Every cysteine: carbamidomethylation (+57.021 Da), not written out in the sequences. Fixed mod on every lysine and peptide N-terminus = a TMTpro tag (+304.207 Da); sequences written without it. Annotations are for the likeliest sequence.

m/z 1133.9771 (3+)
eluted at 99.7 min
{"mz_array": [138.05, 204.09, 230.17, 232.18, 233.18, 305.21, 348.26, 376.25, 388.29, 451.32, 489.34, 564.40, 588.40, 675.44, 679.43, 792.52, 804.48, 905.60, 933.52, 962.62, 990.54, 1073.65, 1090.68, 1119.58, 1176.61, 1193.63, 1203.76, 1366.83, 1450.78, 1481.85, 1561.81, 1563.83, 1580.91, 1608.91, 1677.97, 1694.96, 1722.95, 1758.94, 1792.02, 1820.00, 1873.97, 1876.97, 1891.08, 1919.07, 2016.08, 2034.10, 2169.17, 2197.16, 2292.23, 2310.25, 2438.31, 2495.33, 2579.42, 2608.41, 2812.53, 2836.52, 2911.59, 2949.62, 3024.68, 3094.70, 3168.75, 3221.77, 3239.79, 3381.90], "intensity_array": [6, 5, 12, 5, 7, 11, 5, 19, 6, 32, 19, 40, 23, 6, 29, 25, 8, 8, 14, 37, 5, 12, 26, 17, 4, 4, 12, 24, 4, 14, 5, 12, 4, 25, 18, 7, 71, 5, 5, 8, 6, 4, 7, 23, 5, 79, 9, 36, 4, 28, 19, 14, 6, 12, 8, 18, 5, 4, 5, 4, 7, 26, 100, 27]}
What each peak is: 451.32 -> y(1) +K, 564.40 -> y(2) +L, 679.43 -> y(3) +D, 792.52 -> y(4) +L, 905.60 -> y(5) +L, 962.62 -> y(6) +G, 1090.68 -> y(7) +Q, 1203.76 -> y(8) +I, 1366.83 -> y(9) +Y, 1481.85 -> y(10) +D, 1580.91 -> y(11) +V, 1677.97 -> y(12) +P, 1792.02 -> y(13) +N, 2812.53 -> y(20), 2911.59 -> y(21) +V, 3024.68 -> y(22) +L, 376.25 -> b(1) +A, 489.34 -> b(2) +L, 588.40 -> b(3) +V, 675.44 -> b(4) +S, 804.48 -> b(5) +E, 933.52 -> b(6) +E, 990.54 -> b(7) +G, 1119.58 -> b(8) +E, 1176.61 -> b(9) +G, 1608.91 -> b(10) +K, 1722.95 -> b(11) +N, 1820.00 -> b(12) +P, 1919.07 -> b(13) +V, 2034.10 -> b(14) +D, 2197.16 -> b(15) +Y, 2310.25 -> b(16) +I, 2438.31 -> b(17) +Q, 2495.33 -> b(18) +G, 2608.41 -> b(19) +L, 2836.52 -> b(21) +LD, 2949.62 -> b(22) +L, 1073.65 -> y(7)-NH3, 2579.42 -> y(18)-NH3, 2016.08 -> b(14)-H2O, 2292.23 -> b(16)-H2O, 348.26 -> a(1), 1694.96 -> a(11), 1891.08 -> a(13), 2169.17 -> a(15), 305.21 -> whole tag
Top candidate: ALVSEEGEGKNPVDYIQGLLDLK (0.99)
Mods: only the fixed ones; Formula: C134[13C]21H254N30[15N]6O47; Calculated mass: 3398.9119 Da; Protein match: Cullin-3 (Cul3, B5DF89); Location: 327-349; Measured neutral mass: 3398.909 Da; Order not shown by the fragments: none

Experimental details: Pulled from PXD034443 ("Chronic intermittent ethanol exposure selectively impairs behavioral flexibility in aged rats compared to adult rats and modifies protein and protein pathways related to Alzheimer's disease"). The sample analysed here came from Rattus norvegicus. Recorded for this sample: material: hippocampus; time: aged (70 weeks old at start); tmt mix: ethanol gavage and water gavage rats; fraction: 11. Proteolytic enzyme: trypsin. What were the spectra measured on? Q Exactive HF.